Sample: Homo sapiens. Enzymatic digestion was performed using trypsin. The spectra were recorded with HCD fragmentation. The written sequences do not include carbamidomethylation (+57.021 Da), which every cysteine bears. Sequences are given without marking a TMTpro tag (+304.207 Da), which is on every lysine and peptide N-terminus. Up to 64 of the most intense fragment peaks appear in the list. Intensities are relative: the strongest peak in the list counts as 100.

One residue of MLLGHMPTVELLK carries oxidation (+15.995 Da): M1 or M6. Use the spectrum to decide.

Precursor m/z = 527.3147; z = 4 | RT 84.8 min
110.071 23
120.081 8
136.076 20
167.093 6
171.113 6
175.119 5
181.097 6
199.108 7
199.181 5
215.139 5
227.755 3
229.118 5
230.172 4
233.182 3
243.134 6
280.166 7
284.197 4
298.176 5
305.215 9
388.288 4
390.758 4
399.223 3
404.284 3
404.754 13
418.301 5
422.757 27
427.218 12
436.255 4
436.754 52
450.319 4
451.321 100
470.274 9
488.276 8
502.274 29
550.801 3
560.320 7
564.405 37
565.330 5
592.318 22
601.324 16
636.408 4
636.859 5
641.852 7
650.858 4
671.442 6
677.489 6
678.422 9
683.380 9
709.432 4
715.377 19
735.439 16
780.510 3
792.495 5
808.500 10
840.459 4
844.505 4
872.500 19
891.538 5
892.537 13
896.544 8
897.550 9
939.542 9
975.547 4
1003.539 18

It is on M1, making the peptide M(+15.99)LLGHMPTVELLK. Modification at M1 explains b5(2+) at 436.754, b4 at 735.439 and b5 at 872.500; modification at M6 does not.

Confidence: 0.99
Annotation:
451.32 → y1
436.75 → b5(2+)
564.41 → y2
502.27 → b6(2+)
110.07 → imm H
592.32 → b8-18(2+)
872.50 → b5
715.38 → b10(2+)
1003.54 → b6
601.32 → b8(2+)
735.44 → b4
427.22 → PTVE internal
808.50 → b5-64
678.42 → b3
939.54 → b6-64
305.22 → intact tag
641.85 → b9-18(2+)
199.11 → PT internal
280.17 → PTV-18 internal
677.49 → y3
171.11 → LG internal
671.44 → b4-64
243.13 → EL internal
181.10 → PT-18 internal
229.12 → VE internal
565.33 → b2
215.14 → EL-28 internal
298.18 → PTV internal
650.86 → b9(2+)
975.55 → a6
284.20 → LLG internal
844.51 → a5
550.80 → b7(2+)